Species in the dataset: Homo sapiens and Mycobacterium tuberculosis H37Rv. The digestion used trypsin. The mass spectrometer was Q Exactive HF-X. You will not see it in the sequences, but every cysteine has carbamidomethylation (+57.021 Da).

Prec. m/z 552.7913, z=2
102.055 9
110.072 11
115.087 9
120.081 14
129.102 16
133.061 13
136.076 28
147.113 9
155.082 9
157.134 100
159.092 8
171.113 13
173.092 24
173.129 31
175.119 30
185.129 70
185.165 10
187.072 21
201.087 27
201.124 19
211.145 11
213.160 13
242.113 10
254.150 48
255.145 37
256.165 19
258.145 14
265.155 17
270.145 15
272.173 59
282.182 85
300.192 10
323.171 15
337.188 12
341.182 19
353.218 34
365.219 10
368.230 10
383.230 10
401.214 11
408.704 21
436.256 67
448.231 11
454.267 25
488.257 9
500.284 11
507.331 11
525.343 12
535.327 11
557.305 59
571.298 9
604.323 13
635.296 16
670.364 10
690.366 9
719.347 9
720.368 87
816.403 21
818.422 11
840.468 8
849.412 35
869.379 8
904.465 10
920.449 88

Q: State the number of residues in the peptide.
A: Residues: 10.

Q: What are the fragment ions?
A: imm E = 102.055 | imm Y = 136.076 | a2 = 157.134 | internal-AE-28 = 173.092 | y1 = 175.119 | b2 = 185.129 | internal-AE = 201.087 | y2-17 = 255.145 | b3 = 256.165 | y2 = 272.173 | y3 = 401.214 | y4 = 500.284 | y5 = 557.305 | y6 = 720.368 | y7 = 849.412 | y8 = 920.449

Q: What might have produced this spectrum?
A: ALAEYGVEPR
Estimated confidence: 90%